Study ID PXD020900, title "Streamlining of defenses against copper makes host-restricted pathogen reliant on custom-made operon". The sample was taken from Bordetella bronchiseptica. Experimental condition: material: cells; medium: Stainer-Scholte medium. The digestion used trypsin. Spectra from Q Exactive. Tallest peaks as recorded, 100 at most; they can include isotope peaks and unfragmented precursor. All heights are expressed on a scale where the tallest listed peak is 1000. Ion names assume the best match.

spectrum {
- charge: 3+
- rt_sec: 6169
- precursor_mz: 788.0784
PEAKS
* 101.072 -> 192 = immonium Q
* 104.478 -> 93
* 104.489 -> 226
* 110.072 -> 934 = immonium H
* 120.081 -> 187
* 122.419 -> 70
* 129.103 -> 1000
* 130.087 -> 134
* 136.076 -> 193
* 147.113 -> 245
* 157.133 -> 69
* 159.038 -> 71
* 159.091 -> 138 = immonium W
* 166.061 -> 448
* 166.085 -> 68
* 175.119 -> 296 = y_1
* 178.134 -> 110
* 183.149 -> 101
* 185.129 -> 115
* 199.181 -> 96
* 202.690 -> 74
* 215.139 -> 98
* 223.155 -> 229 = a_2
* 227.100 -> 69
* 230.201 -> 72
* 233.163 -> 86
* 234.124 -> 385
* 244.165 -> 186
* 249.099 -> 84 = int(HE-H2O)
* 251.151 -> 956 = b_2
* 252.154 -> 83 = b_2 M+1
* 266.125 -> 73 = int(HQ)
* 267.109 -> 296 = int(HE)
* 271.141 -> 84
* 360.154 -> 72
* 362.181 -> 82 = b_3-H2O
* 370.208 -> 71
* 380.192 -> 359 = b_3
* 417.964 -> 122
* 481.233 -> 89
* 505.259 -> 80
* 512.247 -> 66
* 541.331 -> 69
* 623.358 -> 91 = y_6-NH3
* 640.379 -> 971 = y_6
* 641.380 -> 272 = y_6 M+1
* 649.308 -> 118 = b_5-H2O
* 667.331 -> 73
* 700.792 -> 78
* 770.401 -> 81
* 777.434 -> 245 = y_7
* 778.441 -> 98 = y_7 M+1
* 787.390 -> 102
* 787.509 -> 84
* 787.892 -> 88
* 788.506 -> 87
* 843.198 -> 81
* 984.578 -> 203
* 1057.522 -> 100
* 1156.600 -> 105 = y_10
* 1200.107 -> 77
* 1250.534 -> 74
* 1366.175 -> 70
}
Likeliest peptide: LHETWLQAQVNHQHPPAVTR
Certainty: high
Mods: none | Calculated monoisotopic mass: 2361.2090 Da | Share of listed intensity explained: 48% | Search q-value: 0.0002 | Source protein: 33 kDa chaperonin (hslO, A0ABR4RIK2) | Precursor neutral mass: 2361.213 Da | Residues whose order the peaks leave open: L1-H2, T4-V10, N11-Q13, P15-T19